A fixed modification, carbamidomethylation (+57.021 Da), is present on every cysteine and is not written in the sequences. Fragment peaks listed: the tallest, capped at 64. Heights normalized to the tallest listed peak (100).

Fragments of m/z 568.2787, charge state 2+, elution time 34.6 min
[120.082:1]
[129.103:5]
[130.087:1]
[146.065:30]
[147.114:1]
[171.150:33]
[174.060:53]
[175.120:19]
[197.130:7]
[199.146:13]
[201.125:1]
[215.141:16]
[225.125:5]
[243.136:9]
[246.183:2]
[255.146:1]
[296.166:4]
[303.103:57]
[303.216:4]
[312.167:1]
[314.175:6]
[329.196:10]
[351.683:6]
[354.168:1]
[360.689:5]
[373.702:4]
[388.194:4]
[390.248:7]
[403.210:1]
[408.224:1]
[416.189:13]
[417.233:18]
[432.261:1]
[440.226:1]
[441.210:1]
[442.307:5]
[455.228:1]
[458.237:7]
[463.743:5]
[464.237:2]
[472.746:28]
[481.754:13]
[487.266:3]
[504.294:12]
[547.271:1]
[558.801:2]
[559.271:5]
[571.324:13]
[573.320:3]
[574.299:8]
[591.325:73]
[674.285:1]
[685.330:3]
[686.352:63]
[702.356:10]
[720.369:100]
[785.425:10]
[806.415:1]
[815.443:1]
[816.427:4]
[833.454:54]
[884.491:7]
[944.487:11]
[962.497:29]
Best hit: [Acetyl]-MELESNSKR
How sure: 0.99
Mods: acetylation on the N-terminus
Chemical formula: C45H78N14O18S
Precursor mass error: +7.9 ppm
Explained intensity: 74%
Backbone bonds with an ion: 8 of 8
Protein match: Angiopoietin-related protein 7 (ANGPTL7, O43827)
Taxon: Homo sapiens
Precursor neutral mass: 1134.543 Da
Annotation:
  175.120 y_1+
  303.216 y_2+
  390.248 y_3+
  504.294 y_4+
  591.325 y_5+
  296.166 y_5++
  720.369 y_6+
  360.689 y_6++
  833.454 y_7+
  417.233 y_7++
  962.497 y_8+
  481.754 y_8++
  174.060 b_1+
  303.103 b_2+
  416.189 b_3+
  487.266 y_4-NH3+
  573.320 y_5-H2O+
  574.299 y_5-NH3+
  702.356 y_6-H2O+
  351.683 y_6-H2O++
  815.443 y_7-H2O+
  816.427 y_7-NH3+
  408.224 y_7-H2O++
  944.487 y_8-H2O+
  472.746 y_8-H2O++
  146.065 a_1+
  388.194 a_3+
  559.271 prec-H2O++
  215.141 internal EL-CO
  225.125 internal EL-H2O
  243.136 internal EL

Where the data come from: The sample was prepared from Homo sapiens. For these spectra the fragmentation method was HCD.